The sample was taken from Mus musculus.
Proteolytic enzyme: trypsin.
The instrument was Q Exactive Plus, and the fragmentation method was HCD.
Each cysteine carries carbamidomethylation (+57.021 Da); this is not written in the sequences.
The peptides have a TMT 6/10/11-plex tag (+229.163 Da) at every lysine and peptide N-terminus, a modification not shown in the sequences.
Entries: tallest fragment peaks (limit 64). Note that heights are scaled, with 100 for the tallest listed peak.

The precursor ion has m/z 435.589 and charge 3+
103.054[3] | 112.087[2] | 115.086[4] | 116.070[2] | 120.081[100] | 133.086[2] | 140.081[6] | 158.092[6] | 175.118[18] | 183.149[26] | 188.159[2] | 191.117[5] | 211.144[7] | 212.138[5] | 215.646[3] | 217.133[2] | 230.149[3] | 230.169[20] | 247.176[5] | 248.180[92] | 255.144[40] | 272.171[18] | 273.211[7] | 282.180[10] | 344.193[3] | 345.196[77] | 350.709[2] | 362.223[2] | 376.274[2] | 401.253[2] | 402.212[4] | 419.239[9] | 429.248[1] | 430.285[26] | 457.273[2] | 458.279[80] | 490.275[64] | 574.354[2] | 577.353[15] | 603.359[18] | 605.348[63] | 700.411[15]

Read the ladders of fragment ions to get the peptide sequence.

The precursor is at m/z 435.589, its charge is 3+, and its neutral mass is 1303.745 Da.

y-ion ladder, read starting at the C-terminus, from H2O plus a proton (19.018):
y1 175.118: +156.100 = R
y2 272.171: +97.053 = P
y3 419.239: +147.068 = F
y4 490.275: +71.036 = A
y5 603.359: +113.084 = L/I
y6 700.411: +97.052 = P
Gap between the last y ion and the whole peptide (MH+): 604.34 = a gap, not read here

b series read N-terminus first; origin at a proton (1.007):
b1 345.196: +344.189 = D with the terminal +229.16
b2 458.279: +113.083 = L/I
b3 605.348: +147.069 = F

The peptide comes out as DIFPIAFPR, calculated mass 1303.749 Da. Caveat: nothing in these steps tells L from I.

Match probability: 99%
What each peak is:
m/z 112.087: imm. R-NH3
m/z 120.081: imm. F
m/z 158.092: y1-NH3
m/z 175.118: y1
m/z 183.149: internal-PI-CO
m/z 211.144: internal-PI
m/z 230.169: cleaved tag
m/z 255.144: y2-NH3
m/z 272.171: y2
m/z 282.180: internal-PIA
m/z 345.196: b1
m/z 350.709: y6(2+)
m/z 402.212: y3-NH3
m/z 419.239: y3
m/z 429.248: internal-FPIA
m/z 430.285: a2
m/z 458.279: b2
m/z 490.275: y4
m/z 577.353: a3
m/z 603.359: y5
m/z 605.348: b3
m/z 700.411: y6